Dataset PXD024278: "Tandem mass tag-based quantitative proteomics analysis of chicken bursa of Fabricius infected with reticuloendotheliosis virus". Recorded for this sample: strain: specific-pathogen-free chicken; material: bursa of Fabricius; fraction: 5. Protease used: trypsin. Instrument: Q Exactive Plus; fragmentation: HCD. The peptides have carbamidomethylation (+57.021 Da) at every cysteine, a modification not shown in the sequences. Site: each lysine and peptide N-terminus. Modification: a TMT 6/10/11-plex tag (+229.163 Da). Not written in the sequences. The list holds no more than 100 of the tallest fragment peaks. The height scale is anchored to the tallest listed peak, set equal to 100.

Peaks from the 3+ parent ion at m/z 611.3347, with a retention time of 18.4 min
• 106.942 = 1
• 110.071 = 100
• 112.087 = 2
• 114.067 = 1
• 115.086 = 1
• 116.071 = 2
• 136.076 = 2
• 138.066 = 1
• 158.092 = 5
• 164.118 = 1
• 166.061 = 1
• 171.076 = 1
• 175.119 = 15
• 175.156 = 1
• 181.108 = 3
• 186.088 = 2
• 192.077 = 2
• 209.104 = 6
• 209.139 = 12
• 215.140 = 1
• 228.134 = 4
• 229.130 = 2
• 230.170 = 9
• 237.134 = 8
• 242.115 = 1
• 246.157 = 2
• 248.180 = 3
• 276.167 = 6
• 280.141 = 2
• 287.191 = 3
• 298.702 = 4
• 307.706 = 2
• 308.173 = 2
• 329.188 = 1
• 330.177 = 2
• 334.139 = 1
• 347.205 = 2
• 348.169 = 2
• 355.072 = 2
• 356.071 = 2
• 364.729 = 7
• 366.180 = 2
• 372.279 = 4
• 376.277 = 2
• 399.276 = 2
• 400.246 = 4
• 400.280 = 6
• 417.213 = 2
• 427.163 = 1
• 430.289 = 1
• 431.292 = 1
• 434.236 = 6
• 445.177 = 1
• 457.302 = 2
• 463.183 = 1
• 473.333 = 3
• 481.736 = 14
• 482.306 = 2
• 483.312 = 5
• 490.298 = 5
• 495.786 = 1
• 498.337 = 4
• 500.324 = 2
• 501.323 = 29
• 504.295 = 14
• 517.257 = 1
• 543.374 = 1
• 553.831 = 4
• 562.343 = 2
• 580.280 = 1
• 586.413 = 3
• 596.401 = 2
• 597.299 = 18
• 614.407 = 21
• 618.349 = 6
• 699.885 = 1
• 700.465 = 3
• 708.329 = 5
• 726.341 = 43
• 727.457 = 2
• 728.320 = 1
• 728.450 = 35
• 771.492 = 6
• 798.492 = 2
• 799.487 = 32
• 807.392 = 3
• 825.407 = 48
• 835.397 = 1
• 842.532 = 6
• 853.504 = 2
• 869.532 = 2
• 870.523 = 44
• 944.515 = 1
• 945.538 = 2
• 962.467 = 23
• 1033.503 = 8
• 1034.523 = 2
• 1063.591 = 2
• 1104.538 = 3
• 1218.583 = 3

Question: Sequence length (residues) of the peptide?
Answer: The peptide has 15 residues.

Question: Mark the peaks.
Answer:
  110.07 Imm-H
  112.09 Imm-R-NH3
  136.08 Imm-Y
  158.09 y1-NH3
  175.12 y1
  181.11 internal AH-CO
  186.09 internal NA
  209.10 internal AH
  209.14 internal HV-CO
  215.14 internal IT
  228.13 internal IN
  229.13 y2-NH3
  230.17 intact tag
  237.13 internal HV
  246.16 y2
  280.14 internal AAH
  287.19 b1
  308.17 internal AHV
  330.18 y3-NH3
  347.21 y3
  372.28 a2
  400.28 b2
  417.21 y4-NH3
  434.24 y4
  473.33 a3
  481.74 y8^2
  483.31 b3-H2O
  495.79 b8-NH3^2
  501.32 b3
  504.30 b8^2
  517.26 y9^2
  553.83 b9^2
  586.41 a4
  596.40 b4-H2O
  597.30 y5
  614.41 b4
  618.35 b10^2
  699.89 b11^2
  708.33 y6-H2O
  726.34 y6
  728.45 b5
  771.49 a6
  799.49 b6
  807.39 y7-H2O
  825.41 y7
  842.53 a7
  853.50 b7-NH3
  870.52 b7
  962.47 y8
  1033.50 y9
  1104.54 y10
  1218.58 y11

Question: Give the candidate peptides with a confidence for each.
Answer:
- GITINAAHVEYSTAR (prob. 0.99)

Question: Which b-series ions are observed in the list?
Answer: b1, b2, b3, b4, b5, b6, b7, b8, b9, b10 and b11.

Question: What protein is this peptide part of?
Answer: Elongation factor Tu, mitochondrial (TUFM, P84172), residues 95 to 109.

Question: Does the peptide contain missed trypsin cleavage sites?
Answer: Count: 0.